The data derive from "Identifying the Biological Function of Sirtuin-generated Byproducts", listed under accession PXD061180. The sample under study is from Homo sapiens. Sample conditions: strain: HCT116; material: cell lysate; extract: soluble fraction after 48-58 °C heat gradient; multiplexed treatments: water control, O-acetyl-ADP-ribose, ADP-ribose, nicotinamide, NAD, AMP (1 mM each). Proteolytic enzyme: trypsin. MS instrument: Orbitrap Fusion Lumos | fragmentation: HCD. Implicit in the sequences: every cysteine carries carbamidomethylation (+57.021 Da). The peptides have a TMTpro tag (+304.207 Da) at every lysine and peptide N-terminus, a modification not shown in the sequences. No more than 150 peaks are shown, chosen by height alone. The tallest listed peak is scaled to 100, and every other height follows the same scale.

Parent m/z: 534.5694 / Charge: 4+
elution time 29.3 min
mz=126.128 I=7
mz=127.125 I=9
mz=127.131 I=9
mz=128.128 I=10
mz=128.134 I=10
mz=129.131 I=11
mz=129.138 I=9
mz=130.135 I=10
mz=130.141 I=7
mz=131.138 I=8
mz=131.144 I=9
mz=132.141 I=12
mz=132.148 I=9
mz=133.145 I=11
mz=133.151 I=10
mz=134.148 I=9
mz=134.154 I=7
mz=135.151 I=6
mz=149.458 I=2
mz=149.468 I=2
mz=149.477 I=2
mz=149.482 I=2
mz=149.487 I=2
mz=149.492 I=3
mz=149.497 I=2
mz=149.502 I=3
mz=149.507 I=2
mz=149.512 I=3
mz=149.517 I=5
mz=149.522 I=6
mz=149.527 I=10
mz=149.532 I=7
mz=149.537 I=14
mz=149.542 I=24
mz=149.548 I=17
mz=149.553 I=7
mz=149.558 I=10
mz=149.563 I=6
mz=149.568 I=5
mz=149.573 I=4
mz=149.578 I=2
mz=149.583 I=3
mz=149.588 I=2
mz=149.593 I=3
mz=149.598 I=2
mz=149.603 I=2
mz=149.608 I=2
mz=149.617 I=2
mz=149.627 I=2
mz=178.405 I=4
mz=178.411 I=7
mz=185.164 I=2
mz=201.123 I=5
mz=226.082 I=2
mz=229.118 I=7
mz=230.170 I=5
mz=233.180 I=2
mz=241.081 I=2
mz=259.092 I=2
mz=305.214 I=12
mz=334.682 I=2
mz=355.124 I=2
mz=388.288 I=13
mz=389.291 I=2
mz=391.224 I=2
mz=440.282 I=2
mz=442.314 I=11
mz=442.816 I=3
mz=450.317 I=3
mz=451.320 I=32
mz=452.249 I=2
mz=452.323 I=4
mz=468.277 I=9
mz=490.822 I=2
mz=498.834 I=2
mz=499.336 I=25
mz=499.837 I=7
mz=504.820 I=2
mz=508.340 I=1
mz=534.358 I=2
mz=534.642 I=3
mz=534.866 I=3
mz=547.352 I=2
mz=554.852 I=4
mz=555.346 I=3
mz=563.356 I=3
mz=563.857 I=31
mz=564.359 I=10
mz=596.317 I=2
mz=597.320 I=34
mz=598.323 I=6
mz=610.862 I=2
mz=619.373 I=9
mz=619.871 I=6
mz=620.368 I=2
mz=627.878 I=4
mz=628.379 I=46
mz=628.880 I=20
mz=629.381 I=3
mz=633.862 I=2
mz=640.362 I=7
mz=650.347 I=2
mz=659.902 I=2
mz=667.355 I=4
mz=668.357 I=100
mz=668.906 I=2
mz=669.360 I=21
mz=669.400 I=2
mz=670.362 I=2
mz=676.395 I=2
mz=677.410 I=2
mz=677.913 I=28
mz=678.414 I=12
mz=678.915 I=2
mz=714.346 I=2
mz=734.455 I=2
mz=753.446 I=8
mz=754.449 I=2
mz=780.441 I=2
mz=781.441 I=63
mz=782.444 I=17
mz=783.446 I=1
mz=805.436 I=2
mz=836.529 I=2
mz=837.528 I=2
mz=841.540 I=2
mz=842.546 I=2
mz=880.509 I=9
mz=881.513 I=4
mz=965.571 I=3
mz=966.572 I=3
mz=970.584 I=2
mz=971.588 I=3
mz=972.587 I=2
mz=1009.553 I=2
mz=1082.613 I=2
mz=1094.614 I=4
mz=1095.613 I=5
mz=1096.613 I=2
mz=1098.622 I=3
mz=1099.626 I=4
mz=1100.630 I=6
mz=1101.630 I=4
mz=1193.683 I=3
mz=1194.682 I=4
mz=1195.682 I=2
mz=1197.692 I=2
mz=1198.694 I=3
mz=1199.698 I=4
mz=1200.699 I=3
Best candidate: YEAIVEENKK
Assignment confidence: 99%
PTMs: only the fixed ones
Elemental formula: C78[13C]21H162N16[15N]6O28
Precursor mass error: +1.4 ppm
Share of listed intensity explained: 71%
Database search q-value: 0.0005
Order taken from the database: none
Explained peaks:
* 451.320 = y1 +K
* 442.314 = y2++ +K
* 499.336 = y3++ +N
* 563.857 = y4++ +E
* 628.379 = y5++ +E
* 677.913 = y6++ +V
* 734.455 = y7++ +I
* 468.277 = b1 +Y
* 597.320 = b2 +E
* 668.357 = b3 +A
* 781.441 = b4 +I
* 880.509 = b5 +V
* 1009.553 = b6 +E
* 490.822 = y3-NH3++
* 554.852 = y4-H2O++
* 555.346 = y4-NH3++
* 619.373 = y5-H2O++
* 668.906 = y6-H2O++
* 669.400 = y6-NH3++
* 650.347 = b3-H2O
* 440.282 = a1
* 640.362 = a3
* 753.446 = a4
* 201.123 = int VE-CO
* 229.118 = int VE
* 241.081 = int EE-H2O
* 259.092 = int EE
* 547.352 = int NK
* 676.395 = int ENK
* 805.436 = int EENK
* 305.214 = cleaved tag
* 126.128 = reporter ion
* 127.125 = reporter ion
* 127.131 = reporter ion
* 128.128 = reporter ion
* 128.134 = reporter ion
* 129.131 = reporter ion
* 129.138 = reporter ion
* 130.135 = reporter ion
* 130.141 = reporter ion
* 131.138 = reporter ion
* 131.144 = reporter ion
* 132.141 = reporter ion
* 132.148 = reporter ion
* 133.145 = reporter ion
* 133.151 = reporter ion
* 134.148 = reporter ion
* 134.154 = reporter ion
* 135.151 = reporter ion
* 442.816 = y2++ 13C
* 452.323 = y1 13C
* 499.837 = y3++ 13C
* 564.359 = y4++ 13C
* 598.323 = b2 13C
* 619.871 = y5-H2O++ 13C
* 620.368 = y5-H2O++ 13C2
* 628.880 = y5++ 13C
* 629.381 = y5++ 13C2
* 669.360 = b3 13C
* 670.362 = b3 13C2
* 678.414 = y6++ 13C
* 678.915 = y6++ 13C2
* 754.449 = a4 13C
* 782.444 = b4 13C
* 783.446 = b4 13C2
* 881.513 = b5 13C